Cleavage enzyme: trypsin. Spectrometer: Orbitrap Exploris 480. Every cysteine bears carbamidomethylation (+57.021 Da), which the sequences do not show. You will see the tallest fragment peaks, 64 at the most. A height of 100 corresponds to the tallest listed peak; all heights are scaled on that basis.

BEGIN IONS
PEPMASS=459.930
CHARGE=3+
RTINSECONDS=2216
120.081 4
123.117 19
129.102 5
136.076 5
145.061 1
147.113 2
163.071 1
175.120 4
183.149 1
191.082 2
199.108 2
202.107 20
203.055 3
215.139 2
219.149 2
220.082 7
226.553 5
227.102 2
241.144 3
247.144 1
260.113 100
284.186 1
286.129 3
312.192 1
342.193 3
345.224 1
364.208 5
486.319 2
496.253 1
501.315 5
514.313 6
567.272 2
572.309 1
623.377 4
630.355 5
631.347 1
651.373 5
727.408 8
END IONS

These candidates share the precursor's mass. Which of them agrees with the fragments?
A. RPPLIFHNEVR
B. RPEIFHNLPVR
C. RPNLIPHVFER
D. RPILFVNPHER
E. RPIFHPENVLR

The peptide is RPIFHPENVLR (E). Matched b and y ion counts: 1 for A, 1 for B, 2 for C, 1 for D and 8 for E.

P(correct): 0.99
Peak annotations: 120.081 immonium F, 175.120 y1, 364.208 y6(2+), 486.319 a4, 496.253 b8(2+), 501.315 y4, 514.313 b4, 623.377 a5, 630.355 y5, 651.373 b5, 727.408 y6